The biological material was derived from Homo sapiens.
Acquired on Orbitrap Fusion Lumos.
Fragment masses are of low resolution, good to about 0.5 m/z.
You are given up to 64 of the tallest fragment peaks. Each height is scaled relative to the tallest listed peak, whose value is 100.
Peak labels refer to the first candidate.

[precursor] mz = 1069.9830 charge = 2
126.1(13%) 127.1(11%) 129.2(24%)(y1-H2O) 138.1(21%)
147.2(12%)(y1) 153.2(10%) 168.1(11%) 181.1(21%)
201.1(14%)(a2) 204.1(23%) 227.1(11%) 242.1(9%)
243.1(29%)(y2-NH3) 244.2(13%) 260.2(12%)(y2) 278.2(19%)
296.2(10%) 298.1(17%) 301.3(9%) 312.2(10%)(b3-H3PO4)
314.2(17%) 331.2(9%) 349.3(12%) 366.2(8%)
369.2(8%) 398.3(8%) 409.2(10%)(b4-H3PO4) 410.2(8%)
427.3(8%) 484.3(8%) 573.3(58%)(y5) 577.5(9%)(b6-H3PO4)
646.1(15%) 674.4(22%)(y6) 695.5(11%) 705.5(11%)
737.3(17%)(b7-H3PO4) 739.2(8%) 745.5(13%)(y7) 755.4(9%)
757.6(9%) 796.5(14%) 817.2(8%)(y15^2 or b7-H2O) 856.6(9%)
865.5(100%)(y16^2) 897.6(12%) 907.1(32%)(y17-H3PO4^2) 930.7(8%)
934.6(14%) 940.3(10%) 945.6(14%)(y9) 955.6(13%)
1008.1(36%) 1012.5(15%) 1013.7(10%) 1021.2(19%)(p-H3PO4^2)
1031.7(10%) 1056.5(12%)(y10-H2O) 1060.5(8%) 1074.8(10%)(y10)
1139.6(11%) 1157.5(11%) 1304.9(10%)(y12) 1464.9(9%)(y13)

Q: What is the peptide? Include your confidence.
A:
1) IDT(+79.97)PPAC(+57.02)TEESIATPSEIK 98%

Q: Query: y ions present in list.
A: y1, y2, y5, y6, y7, y9, y10, y12, y13 and y16.